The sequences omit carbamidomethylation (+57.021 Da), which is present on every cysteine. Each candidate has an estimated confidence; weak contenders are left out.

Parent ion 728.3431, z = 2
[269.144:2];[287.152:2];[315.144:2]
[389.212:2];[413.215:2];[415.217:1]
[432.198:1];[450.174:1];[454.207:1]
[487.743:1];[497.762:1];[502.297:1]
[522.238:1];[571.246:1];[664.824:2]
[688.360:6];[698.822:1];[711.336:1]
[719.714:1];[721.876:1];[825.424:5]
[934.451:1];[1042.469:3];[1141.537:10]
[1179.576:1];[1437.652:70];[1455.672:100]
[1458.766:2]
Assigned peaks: y3 = 389.212, y4 = 502.297, y6 = 688.360, y7 = 825.424, y7^2 = 413.215, y9 = 1042.469, y10 = 1141.537, b2 = 315.144, b4-NH3 = 454.207, a2 = 287.152, p = 1455.672
What it could be:
* QWVGCHGEIVDR 99%
Formula: C62H94N20O19S; Error: -0.6 ppm; Intensity explained: 60%; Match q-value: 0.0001; Order taken from the database: Q1-W2, G4-C5, G7-E8, V10-R12

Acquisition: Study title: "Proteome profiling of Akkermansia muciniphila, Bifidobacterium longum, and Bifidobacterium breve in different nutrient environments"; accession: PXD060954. Source organism: Akkermansia muciniphila ATCC BAA-835. Sample conditions: strain: ATCC BAA-835; treatment: monoculture; medium: BHI base medium; material: cell pellet; time: 24 h. Enzymatic digestion was performed using trypsin. Acquisition instrument: timsTOF Pro.